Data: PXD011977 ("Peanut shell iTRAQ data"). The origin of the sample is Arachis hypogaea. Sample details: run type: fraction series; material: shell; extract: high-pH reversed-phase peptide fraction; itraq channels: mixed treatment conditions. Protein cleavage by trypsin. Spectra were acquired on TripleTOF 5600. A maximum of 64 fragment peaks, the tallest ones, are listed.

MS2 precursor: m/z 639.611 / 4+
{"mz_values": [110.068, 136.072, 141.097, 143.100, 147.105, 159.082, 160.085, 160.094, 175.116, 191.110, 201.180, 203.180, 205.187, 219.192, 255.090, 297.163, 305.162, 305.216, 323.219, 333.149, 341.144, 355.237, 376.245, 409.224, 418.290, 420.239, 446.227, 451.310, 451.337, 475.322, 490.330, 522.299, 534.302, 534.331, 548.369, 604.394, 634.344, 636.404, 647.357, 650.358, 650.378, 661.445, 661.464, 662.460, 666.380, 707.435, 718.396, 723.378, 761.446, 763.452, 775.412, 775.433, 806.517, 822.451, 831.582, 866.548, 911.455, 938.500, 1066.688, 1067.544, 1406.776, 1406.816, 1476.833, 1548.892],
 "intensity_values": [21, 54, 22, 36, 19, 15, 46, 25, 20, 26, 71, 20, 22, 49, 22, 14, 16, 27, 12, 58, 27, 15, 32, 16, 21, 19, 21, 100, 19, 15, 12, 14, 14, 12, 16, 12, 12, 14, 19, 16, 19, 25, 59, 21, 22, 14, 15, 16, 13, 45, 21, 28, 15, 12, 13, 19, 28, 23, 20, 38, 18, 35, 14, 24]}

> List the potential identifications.
1. [iTRAQ8plex]-K[iTRAQ8plex]ELSPQDAAMLIQISFR 99%

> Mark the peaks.
175.116 [y1+], 409.224 [y3+], 522.299 [y4+], 650.358 [y5+], 763.452 [y6+], 866.548 [b2+], 490.330 [b3++], 1066.688 [b4+], 1406.816 [b7+], 1548.892 [b9+], 305.162 [y2-NH3+], 305.216 [tag ion]